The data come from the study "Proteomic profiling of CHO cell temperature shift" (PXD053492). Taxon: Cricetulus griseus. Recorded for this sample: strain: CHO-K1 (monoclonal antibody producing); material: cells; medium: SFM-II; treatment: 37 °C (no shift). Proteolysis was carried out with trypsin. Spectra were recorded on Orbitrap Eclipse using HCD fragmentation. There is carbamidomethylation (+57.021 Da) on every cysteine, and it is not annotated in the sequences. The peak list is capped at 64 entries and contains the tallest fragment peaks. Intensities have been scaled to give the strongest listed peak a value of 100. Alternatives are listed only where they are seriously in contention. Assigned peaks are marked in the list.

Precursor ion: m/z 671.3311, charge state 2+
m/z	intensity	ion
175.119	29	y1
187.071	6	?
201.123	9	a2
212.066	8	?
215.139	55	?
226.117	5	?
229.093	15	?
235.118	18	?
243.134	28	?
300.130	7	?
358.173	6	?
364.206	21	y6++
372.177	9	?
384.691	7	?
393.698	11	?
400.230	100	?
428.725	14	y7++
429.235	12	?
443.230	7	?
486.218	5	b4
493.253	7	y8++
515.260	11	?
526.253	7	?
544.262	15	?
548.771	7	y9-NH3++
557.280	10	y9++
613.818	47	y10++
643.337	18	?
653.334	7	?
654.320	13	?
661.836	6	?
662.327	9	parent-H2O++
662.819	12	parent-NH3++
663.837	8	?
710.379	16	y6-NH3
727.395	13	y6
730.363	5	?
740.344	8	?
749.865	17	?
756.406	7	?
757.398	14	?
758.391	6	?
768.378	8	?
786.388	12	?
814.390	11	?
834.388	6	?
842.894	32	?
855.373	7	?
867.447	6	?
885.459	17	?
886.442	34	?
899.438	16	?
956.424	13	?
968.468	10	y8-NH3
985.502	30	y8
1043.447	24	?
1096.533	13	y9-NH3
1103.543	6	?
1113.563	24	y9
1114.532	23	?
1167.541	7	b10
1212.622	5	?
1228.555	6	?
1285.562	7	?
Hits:
* DLQEEPAPMRR (99%)
Mods: none
Formula: C55H92N18O19S
Calculated mass: 1340.6507 Da
Backbone bonds with an ion: 6 of 10
Protein match: Leucine-rich PPR motif-containing protein, mitochondrial (Lrpprc, G3GV47)
Organism: Cricetulus griseus
Likely also present: NNASTDYDLSDK (2+), giving b2 229.093, b3 300.130, y6 740.344, y7 855.373, y8 956.424, y9 1043.447